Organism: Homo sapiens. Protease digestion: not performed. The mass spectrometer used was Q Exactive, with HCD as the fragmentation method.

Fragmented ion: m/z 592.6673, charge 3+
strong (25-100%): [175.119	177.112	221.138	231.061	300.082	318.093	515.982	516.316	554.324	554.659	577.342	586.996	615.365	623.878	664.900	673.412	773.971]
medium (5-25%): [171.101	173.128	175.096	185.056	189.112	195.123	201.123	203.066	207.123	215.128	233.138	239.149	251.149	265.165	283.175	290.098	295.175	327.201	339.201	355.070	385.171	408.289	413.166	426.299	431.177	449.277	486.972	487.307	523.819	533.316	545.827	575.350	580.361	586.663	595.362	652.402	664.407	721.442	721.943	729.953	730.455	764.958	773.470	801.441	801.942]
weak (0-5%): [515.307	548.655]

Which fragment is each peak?
175.119 -> y1, 523.819 -> y8 2+, 580.361 -> y9 2+, 623.878 -> y10 2+, 673.412 -> y11 2+, 729.953 -> y12 2+, 486.972 -> y12 3+, 773.470 -> y13 2+, 515.982 -> y13 3+, 554.324 -> y14 3+, 231.061 -> b2, 318.093 -> b3, 431.177 -> b4, 801.441 -> b14 2+, 515.307 -> y8-NH3 2+, 615.365 -> y10-NH3 2+, 664.407 -> y11-H2O 2+, 664.900 -> y11-NH3 2+, 721.442 -> y12-NH3 2+, 764.958 -> y13-NH3 2+, 300.082 -> b3-H2O, 413.166 -> b4-H2O, 203.066 -> a2, 290.098 -> a3, 586.663 -> precursor-H2O 3+, 586.996 -> precursor-NH3 3+, 173.128 -> int(SL-CO), 201.123 -> int(SL), 487.307 -> y12 3+ 13C, 516.316 -> y13 3+ 13C, 554.659 -> y14 3+ 13C, 721.943 -> y12-NH3 2+ 13C, 730.455 -> y12 2+ 13C, 773.971 -> y13 2+ 13C, 801.942 -> b14 2+ 13C

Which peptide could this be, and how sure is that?
DDSLVSIFGNRRLKR
How sure: 99%